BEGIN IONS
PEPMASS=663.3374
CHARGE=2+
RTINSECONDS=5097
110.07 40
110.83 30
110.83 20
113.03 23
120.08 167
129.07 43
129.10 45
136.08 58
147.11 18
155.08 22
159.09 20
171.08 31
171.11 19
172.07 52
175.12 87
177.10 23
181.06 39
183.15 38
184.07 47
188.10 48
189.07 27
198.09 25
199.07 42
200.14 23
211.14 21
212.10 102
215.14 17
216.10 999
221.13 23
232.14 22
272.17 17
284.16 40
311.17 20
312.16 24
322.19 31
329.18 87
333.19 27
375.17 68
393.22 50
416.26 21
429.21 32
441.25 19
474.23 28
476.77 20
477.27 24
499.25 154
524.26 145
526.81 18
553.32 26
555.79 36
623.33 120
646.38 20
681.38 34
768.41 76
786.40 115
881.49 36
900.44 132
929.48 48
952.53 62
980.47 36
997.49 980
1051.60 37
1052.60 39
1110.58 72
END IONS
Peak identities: 175.12 = y1 +R, 322.19 = y2 +F, 393.22 = y3 +A, 524.26 = y4 +M, 623.33 = y5 +V, 786.40 = y6 +Y, 900.44 = y7 +N, 997.49 = y8 +P, 499.25 = y8++, 1110.58 = y9 +L, 555.79 = y9++, 216.10 = b2 +TN, 329.18 = b3 +L, 980.47 = y8-NH3, 198.09 = b2-H2O, 199.07 = b2-NH3, 311.17 = b3-H2O, 312.16 = b3-NH3, 188.10 = a2, 183.15 = internal-LP-CO, 211.14 = internal-LP, 212.10 = internal-PN, 375.17 = internal-PNY, 474.23 = internal-PNYV, 120.08 = immonium F, 136.08 = immonium Y
What it could be:
#1 TNLPNYVMAFR (firm, 99%)
Theoretical neutral mass: 1324.6598 Da
Precursor mass error: +0.3 ppm
Intensity explained: 76%
Bonds covered: 9 of 10
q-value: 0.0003
Species: Phaffia rhodozyma
Observed mass: 1324.660 Da
Residues the ladder does not order: T1-N2

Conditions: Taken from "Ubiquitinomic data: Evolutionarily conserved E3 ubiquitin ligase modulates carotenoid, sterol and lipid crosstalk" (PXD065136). Species of origin: Phaffia rhodozyma. Experimental condition: strain: CBS 6938; genotype: wild type; material: cells; time: 12 h culture; extract: K-ε-GG ubiquitin remnant peptide enrichment. The proteins were cleaved with trypsin. These are HCD spectra acquired on Q Exactive HF-X.